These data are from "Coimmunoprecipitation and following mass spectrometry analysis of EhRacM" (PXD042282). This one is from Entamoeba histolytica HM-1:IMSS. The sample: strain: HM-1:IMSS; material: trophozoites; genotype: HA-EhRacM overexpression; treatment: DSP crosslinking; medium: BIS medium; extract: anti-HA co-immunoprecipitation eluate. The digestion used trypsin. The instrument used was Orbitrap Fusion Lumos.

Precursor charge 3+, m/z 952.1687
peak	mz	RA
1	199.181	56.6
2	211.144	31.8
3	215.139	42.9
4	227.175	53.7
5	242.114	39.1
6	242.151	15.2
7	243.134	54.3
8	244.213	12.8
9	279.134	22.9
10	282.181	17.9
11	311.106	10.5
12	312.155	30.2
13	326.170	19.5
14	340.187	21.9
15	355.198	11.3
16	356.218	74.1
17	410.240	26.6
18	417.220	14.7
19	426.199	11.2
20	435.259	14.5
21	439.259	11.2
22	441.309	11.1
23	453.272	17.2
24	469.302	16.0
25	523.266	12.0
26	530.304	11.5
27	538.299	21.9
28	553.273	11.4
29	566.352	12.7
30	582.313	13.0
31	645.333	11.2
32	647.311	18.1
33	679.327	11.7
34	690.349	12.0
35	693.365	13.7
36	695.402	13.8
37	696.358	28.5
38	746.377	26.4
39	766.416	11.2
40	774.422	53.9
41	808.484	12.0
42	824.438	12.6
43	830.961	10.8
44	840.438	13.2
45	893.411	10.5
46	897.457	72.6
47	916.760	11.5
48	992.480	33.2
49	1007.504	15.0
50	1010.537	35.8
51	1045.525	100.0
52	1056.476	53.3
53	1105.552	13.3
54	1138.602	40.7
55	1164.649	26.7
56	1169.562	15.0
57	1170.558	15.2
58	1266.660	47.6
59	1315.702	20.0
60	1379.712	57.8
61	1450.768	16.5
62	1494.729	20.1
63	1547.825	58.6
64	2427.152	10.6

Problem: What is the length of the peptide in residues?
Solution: It has 24 residues.

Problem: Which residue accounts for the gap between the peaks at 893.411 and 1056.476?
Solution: Difference 163.065, in line with tyrosine (Y) (residue mass 163.063).

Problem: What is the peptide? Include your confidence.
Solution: LIELPIELENPVDPLIYM(+15.99)TNQQQK (prob. 99%)

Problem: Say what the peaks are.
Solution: 356.218 -> b(3), 1379.712 -> y(11), 199.181 -> a(2), 227.175 -> b(2), 1056.476 -> y(8), 992.480 -> y(8)-CH4SO, 312.155 -> internal PVD, 696.358 -> internal PIELEN, 1164.649 -> b(10), 746.377 -> y(6), 340.187 -> internal ELP, 1494.729 -> y(12), 1315.702 -> y(11)-CH4SO, 326.170 -> internal DPL, 453.272 -> internal IELP, 469.302 -> b(4), 1170.558 -> y(9) 13C, 1169.562 -> y(9), 582.313 -> internal PIELE, 566.352 -> b(5), 690.349 -> y(11)++, 808.484 -> b(7), 645.333 -> y(5), 426.199 -> internal NPVD, 441.309 -> a(4), 893.411 -> y(7)

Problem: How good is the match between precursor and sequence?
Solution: From the calculated m/z, 952.1684, an error of +0.3 ppm follows.